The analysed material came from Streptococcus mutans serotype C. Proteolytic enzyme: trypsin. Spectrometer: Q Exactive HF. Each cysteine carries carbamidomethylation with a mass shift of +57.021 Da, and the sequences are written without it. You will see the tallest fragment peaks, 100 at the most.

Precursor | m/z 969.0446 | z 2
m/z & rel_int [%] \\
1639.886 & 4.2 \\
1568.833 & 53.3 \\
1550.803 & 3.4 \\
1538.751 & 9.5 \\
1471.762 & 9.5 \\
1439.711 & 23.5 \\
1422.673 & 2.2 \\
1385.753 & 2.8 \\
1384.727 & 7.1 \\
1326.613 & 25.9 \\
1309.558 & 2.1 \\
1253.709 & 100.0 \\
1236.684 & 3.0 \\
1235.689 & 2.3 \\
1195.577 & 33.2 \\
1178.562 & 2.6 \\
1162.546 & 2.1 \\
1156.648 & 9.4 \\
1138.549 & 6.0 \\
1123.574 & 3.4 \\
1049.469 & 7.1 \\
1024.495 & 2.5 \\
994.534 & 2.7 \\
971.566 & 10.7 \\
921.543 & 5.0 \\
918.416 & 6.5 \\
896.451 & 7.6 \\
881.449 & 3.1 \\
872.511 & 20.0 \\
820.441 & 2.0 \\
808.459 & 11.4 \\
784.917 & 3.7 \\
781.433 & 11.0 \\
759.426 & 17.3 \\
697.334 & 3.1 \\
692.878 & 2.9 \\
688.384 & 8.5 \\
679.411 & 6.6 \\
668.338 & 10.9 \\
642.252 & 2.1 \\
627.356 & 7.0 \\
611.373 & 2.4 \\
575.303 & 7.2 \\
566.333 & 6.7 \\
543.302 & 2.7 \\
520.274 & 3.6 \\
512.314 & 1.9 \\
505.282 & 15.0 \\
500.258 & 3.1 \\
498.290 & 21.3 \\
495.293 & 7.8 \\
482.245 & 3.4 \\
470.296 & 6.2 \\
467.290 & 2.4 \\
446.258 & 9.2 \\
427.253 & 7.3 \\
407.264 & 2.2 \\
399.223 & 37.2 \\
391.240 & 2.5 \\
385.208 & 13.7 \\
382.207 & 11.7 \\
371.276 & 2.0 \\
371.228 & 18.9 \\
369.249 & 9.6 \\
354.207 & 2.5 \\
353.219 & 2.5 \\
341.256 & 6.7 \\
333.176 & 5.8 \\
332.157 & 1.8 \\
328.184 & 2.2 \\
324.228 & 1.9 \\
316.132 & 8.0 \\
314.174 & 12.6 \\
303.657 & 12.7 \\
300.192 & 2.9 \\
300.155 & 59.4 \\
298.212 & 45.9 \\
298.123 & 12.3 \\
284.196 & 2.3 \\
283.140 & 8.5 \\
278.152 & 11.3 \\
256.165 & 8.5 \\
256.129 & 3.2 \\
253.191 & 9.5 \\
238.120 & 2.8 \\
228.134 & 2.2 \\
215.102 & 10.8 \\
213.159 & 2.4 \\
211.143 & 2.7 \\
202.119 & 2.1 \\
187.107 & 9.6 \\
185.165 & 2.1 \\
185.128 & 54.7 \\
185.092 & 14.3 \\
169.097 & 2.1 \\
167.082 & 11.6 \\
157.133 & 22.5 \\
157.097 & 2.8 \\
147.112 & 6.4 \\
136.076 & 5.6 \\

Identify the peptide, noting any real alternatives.
LALAPSMPGQVIALELGEK
Reliability: confident, 99%

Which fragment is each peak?
147.112 y1+, 333.176 y3+, 446.258 y4+, 575.303 y5+, 688.384 y6+, 759.426 y7+, 872.511 y8+, 971.566 y9+, 1156.648 y11+, 1253.709 y12+, 627.356 y12++, 1384.727 y13+, 692.878 y13++, 1471.762 y14+, 1568.833 y15+, 784.917 y15++, 1639.886 y16+, 820.441 y16++, 185.128 b2+, 298.212 b3+, 369.249 b4+, 781.433 b8+, 1235.689 y12-H2O+, 1236.684 y12-NH3+, 1550.803 y15-H2O+, 157.133 a2+, 341.256 a4+, 157.097 internal PS-CO, 167.082 internal PS-H2O, 169.097 internal AP, 185.092 internal PS, 185.165 internal VI-CO, 213.159 internal VI, 228.134 internal QV, 238.120 internal APS-H2O, 256.129 internal APS, 256.165 internal ALA, 283.140 internal PGQ, 284.196 internal VIA, 298.123 internal PSM-H2O, 316.132 internal PSM, 353.219 internal ALAP, 382.207 internal PGQV, 427.253 internal IALE, 495.293 internal PGQVI, 566.333 internal PGQVIA
Likely co-fragmented peptide: AIDVVIMGNQDLYNIMK/2 at m/z 968.99, with 278.152 y2+, 300.155 b3+, 399.223 b4+, 498.290 b5+, 505.282 y4+, 611.373 b6+, 668.338 y5+, 896.451 y7+, 1138.549 y9+, 1195.577 y10+, 1326.613 y11+